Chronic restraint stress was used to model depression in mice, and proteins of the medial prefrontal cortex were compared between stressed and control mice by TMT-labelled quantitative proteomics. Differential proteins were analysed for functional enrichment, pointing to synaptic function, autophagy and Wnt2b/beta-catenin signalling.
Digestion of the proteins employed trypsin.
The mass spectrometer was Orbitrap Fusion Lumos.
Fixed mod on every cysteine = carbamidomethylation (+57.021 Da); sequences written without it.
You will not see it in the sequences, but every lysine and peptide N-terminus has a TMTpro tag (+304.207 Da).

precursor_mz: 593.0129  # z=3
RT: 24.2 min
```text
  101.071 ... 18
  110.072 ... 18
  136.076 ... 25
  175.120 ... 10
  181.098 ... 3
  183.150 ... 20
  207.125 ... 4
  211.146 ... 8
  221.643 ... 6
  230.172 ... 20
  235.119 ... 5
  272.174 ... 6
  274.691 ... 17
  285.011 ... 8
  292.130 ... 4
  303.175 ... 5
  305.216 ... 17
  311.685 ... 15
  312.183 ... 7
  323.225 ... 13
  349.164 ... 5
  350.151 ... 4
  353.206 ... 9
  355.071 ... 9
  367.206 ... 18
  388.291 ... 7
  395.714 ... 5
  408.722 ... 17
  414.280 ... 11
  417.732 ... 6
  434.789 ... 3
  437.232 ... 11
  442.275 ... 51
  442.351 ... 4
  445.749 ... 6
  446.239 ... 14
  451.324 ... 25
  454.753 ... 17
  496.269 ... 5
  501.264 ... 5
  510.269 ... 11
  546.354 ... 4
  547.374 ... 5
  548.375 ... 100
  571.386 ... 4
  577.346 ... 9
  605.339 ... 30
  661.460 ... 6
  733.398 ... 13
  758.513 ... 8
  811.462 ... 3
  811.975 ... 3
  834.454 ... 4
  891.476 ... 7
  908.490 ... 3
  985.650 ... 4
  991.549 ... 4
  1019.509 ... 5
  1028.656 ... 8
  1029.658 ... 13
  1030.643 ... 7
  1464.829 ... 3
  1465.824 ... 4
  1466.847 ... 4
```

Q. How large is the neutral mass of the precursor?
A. Subtract 1.00728 from the m/z and multiply the result by 3: 1776.017 Da.

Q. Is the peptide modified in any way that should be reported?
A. No modification to report.

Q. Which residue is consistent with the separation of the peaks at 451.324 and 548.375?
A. Difference 97.051, in line with proline (P) (residue mass 97.053).

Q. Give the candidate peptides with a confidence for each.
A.
  HYQTGQPLPK | good, 90%

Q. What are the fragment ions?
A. 101.071 -> Q immonium | 110.072 -> H immonium | 136.076 -> Y immonium | 183.150 -> internal PL-CO | 211.146 -> internal PL | 221.643 -> b1^2 | 274.691 -> y2^2 | 292.130 -> internal YQ | 303.175 -> b2^2 | 305.216 -> tag ion | 367.206 -> b3^2 | 408.722 -> b4-H2O^2 | 414.280 -> a1 | 417.732 -> b4^2 | 437.232 -> b5-H2O^2 | 442.275 -> b1 | 446.239 -> b5^2 | 451.324 -> y1 | 501.264 -> b6-H2O^2 | 510.269 -> b6^2 | 548.375 -> y2 | 577.346 -> a2 | 605.339 -> b2 | 661.460 -> y3 | 733.398 -> b3 | 758.513 -> y4 | 834.454 -> b4 | 891.476 -> b5